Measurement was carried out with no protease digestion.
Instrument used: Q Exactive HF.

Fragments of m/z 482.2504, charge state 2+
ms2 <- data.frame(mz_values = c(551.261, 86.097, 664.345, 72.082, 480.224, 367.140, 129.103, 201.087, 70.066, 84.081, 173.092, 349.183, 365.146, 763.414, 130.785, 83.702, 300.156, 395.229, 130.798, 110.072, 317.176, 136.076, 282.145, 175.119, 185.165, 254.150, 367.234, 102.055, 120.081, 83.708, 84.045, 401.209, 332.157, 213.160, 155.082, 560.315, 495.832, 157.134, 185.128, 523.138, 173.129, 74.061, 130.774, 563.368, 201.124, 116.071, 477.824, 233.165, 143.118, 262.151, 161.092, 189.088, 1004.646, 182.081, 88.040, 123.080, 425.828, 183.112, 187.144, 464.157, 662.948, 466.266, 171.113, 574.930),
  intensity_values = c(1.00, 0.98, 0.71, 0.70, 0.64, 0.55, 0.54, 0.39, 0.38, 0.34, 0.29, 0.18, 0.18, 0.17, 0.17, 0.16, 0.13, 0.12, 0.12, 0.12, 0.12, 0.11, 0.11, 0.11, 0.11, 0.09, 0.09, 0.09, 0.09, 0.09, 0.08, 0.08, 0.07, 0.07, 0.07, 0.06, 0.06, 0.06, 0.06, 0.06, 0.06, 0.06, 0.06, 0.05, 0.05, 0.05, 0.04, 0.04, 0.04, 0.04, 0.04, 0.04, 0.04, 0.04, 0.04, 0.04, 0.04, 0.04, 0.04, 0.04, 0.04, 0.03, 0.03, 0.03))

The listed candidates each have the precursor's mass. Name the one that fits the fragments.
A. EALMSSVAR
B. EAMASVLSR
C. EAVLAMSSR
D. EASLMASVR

Choice C (EAVLAMSSR). b and y ions matched to peaks: 3 for A, 4 for B, 9 for C and 4 for D.

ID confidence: confident
Explained peaks: imm(V) (72.08) | imm(E-H2O) (84.05) | imm(L/I) (86.10) | a1 (102.06) | AV-CO internal (143.12) | LA-CO internal (157.13) | AV internal (171.11) | a2 (173.09) | y1 (175.12) | LA internal (185.13) | VL-CO internal (185.17) | b2 (201.09) | VL internal (213.16) | y2 (262.15) | b3-H2O (282.15) | b3 (300.16) | y3-NH3 (332.16) | y3 (349.18) | b4-H2O (395.23) | b5-H2O (466.27) | y4 (480.22) | y5 (551.26) | y6 (664.35) | y7 (763.41)